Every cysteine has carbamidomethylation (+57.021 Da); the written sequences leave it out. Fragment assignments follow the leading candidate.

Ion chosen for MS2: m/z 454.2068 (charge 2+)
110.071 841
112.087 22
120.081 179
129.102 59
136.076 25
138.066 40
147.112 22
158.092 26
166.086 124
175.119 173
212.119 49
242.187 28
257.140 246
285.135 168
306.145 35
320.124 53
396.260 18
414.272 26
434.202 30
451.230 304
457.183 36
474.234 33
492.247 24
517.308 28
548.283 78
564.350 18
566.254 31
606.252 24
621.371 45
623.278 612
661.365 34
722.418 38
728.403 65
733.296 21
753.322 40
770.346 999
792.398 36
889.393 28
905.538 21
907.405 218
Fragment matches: y1 = 175.119 | y3 = 451.230 | y4 = 566.254 | y5 = 623.278 | y6 = 770.346 | b2 = 285.135 | b4 = 457.183 | b6 = 733.296 | y1-NH3 = 158.092 | y3-NH3 = 434.202 | y5-NH3 = 606.252 | y6-NH3 = 753.322 | a2 = 257.140 | precursor = 907.405 | internal FGD = 320.124 | imm H = 110.071 | imm R-NH3 = 112.087 | imm F = 120.081
Sequences that fit:
- HFGDFER (99%)
Mods: none
Elemental formula: C41H54N12O12
Mass error: +0.7 ppm
Intensity explained: 82%
Bonds covered: 5 of 6
Observed mass: 906.399 Da

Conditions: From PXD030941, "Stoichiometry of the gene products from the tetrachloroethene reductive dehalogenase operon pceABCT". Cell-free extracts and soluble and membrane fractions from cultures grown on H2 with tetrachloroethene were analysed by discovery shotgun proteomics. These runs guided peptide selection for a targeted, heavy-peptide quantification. The enzyme used for digestion was trypsin. Note that the instrument was Orbitrap Exploris 480.